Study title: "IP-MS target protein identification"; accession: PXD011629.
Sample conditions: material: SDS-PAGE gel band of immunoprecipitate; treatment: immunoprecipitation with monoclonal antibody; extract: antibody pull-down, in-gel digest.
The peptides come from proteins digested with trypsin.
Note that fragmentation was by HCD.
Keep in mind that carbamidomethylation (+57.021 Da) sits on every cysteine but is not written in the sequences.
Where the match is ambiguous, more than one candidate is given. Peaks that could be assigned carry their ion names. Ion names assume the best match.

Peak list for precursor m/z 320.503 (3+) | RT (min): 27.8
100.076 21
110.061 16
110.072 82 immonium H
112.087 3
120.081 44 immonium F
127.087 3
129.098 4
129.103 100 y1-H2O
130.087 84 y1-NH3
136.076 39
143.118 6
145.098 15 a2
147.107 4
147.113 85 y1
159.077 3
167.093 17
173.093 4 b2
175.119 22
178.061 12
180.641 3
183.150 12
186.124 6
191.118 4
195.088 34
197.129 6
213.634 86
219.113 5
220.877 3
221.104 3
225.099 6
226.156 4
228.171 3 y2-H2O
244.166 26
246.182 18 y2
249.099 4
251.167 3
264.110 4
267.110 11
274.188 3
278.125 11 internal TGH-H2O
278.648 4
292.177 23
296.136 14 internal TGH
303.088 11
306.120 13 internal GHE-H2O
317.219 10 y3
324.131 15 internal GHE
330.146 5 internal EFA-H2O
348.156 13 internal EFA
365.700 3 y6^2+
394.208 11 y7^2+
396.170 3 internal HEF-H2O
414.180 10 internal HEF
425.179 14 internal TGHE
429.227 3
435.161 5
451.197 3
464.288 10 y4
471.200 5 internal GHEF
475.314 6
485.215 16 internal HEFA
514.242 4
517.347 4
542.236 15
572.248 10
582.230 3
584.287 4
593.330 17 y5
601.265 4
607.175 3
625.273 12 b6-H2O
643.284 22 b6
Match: ATGHEFAVK, probability 99%
PTMs: none; Elemental formula: C43H66N12O13; Monoisotopic mass: 958.4872 Da; Share of listed intensity explained: 57%; Taxon: Homo sapiens; Residues whose order the peaks leave open: A1-T2